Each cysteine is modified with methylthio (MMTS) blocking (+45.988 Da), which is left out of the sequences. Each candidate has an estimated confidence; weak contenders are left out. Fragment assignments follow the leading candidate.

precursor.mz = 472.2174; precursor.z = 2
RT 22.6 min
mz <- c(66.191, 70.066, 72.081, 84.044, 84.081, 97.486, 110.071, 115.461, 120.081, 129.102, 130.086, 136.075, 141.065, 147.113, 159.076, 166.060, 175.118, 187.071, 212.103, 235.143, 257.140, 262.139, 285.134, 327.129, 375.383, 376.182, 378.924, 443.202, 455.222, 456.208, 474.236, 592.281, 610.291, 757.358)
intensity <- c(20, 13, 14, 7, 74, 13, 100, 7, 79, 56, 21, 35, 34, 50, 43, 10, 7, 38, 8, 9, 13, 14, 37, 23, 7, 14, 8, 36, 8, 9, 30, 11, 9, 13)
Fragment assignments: 147.11 (y(1) +K); 262.14 (y(2) +D); 376.18 (y(3) +N); 610.29 (y(5) +HP); 757.36 (y(6) +F); 187.07 (b(2) +GE); 129.10 (y(1)-18); 130.09 (y(1)-17); 455.22 (y(4)-18); 456.21 (y(4)-17); 592.28 (y(5)-18); 159.08 (a(2)); 212.10 (PN internal); 257.14 (FH-28 internal); 285.13 (FH internal); 327.13 (PND internal); 70.07 (immonium P); 84.04 (immonium E-18); 84.08 (immonium K-17); 110.07 (immonium H); 120.08 (immonium F)
Best match: GEFHPNDK (firm)
Modified residues: none
Formula: C41H58N12O14
Theoretical neutral mass: 942.4195 Da
Bonds covered: 5 of 7
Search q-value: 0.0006
Observed mass: 942.420 Da
Residues whose order the peaks leave open: G1-E2, H4-P5

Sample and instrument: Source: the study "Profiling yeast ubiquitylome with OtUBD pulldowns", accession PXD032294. Derived from Saccharomyces cerevisiae. Sample details: material: whole cell lysate, affinity pulldown eluate; medium: YPD; time: mid-exponential phase. Digestion was done with trypsin. The spectra were recorded on Q Exactive.